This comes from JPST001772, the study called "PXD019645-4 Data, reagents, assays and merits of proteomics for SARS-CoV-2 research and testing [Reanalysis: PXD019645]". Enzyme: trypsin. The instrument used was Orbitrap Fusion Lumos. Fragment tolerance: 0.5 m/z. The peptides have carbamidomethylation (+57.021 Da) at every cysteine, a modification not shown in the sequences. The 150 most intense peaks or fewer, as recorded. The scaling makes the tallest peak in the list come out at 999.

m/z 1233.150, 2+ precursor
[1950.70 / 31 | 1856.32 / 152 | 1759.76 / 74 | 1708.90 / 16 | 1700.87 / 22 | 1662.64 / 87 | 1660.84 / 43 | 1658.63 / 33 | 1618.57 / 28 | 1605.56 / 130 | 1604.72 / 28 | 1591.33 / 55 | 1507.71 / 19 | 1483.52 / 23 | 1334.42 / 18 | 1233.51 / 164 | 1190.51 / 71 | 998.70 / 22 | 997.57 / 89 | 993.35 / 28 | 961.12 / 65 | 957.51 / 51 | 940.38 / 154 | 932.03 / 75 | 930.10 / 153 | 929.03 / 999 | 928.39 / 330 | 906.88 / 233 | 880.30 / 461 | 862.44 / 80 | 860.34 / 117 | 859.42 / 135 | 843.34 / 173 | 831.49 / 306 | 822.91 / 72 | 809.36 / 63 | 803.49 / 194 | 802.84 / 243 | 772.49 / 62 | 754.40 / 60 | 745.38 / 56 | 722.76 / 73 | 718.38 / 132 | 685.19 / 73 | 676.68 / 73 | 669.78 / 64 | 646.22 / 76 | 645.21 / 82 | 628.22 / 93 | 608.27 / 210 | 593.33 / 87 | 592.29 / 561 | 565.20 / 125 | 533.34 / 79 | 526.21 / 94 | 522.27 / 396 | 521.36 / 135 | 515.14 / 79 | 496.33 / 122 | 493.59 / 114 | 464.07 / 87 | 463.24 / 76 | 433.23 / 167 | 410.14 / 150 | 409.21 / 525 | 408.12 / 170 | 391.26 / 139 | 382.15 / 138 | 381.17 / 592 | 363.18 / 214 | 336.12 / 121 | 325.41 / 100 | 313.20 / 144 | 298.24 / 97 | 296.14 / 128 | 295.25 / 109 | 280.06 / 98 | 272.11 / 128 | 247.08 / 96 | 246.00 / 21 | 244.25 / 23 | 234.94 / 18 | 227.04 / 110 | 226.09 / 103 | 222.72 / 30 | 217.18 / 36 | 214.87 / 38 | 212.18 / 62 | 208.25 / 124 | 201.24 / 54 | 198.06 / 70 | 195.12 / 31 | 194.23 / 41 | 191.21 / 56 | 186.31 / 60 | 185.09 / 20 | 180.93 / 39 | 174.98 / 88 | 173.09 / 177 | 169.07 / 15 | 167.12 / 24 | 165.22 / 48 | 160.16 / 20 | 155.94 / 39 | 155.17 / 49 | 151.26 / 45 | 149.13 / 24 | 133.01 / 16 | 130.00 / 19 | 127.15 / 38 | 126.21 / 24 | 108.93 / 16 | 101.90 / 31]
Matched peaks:
y1: 174.98
a2: 198.06
b2-H2O: 208.25
b2: 226.09
y2: 272.11
b3-H2O: 295.25
b3-NH3: 296.14
b3: 313.20
b4-H2O: 408.12
b4-NH3: 409.21
b4-NH3 iso1: 410.14
b5-H2O: 521.36
b5-NH3: 522.27
b6-H2O: 592.29
y6-NH3: 628.22
y6: 645.21
y14^2+: 754.40
y15^2+: 802.84
y16^2+: 831.49
y8: 843.34
y17^2+: 880.30
y18^2+: 928.39
y9: 940.38
y10: 997.57
y10 iso1: 998.70
Candidate peptides:
1) QPSLLAPPGPPNWLGPPTQSGTPR, probability 99%
Theoretical neutral mass: 2464.2863 Da
Intensity explained: 38%
Bond coverage: 13 of 23
Order not fixed by the main ion series: Q1-P2, L4-A6, P11-L14, P17-T18, Q19-T22